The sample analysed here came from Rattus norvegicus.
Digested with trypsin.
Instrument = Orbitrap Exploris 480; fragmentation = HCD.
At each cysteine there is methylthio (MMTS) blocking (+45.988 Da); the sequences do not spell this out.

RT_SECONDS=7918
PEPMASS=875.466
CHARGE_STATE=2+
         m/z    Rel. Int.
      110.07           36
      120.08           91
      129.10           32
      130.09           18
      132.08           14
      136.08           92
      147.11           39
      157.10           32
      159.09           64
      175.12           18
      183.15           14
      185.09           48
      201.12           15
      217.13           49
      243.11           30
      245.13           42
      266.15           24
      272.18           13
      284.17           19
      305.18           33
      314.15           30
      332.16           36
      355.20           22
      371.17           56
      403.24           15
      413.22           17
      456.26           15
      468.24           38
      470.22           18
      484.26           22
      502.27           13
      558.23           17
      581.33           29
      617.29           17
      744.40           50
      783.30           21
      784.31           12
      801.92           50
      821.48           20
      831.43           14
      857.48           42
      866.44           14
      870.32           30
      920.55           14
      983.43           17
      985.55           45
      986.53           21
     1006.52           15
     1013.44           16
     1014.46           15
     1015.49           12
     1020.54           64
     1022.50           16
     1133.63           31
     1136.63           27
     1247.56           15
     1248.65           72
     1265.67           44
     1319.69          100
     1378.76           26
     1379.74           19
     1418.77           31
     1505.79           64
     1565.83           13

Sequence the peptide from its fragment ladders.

A neutral mass of 1748.917 Da follows from the precursor at m/z 875.466 with charge 2+.

y ions, from the C-terminus, starting at water plus a proton (19.018):
y1 147.11: +128.09 = K
y3 305.18: +158.07 = possibly A + S, or G + T
y4 468.24: +163.06 = Y
y5 581.33: +113.09 = L/I
y6 744.40: +163.07 = Y
y7 857.48: +113.08 = L/I
y8 1020.54: +163.06 = Y
y9 1133.63: +113.09 = L/I
y10 1248.65: +115.02 = D
y11 1319.69: +71.04 = A
y12 1418.77: +99.08 = V
y13 1505.79: +87.02 = S
MH+ minus the last y ion: 244.13 = possibly F + P, or L/I + M

b ions, from the N-terminus, starting at a proton (1.007):
b2 245.13: +244.12 = possibly F + P, or L/I + M
b3 332.16: +87.03 = S
b5 502.27: +170.11 = possibly A + V, or G + L/I
b6 617.29: +115.02 = D
b(n) 1006.52: +389.23 = a gap of unknown composition

Putting the steps together: [gap 244.12]SVADLYLYLY[gap 158.07]K. This is not a full sequence. Read L as L or I.

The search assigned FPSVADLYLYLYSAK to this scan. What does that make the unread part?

- FP: calculated 244.121, observed 244.12
- SA: calculated 158.069, observed 158.07
Peptide mass: 1748.903 Da (calculated).

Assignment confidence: near certain
Matched peaks:
y1: 147.11
y3: 305.18
y4: 468.24
y5: 581.33
y6: 744.40
y7: 857.48
y8: 1020.54
y9: 1133.63
y10: 1248.65
y11: 1319.69
y12: 1418.77
y13: 1505.79
y14²⁺: 801.92
b2: 245.13
b3: 332.16
b5: 502.27
b6: 617.29
b9: 1006.52
y1-H2O: 129.10
y1-NH3: 130.09
y2-NH3: 201.12
b3-H2O: 314.15
b4-H2O: 413.22
b5-H2O: 484.26
a2: 217.13
precursor-H2O²⁺: 866.44
internal-PS-CO: 157.10
internal-PS: 185.09
internal-PSVA: 355.20
F immonium: 120.08
Y immonium: 136.08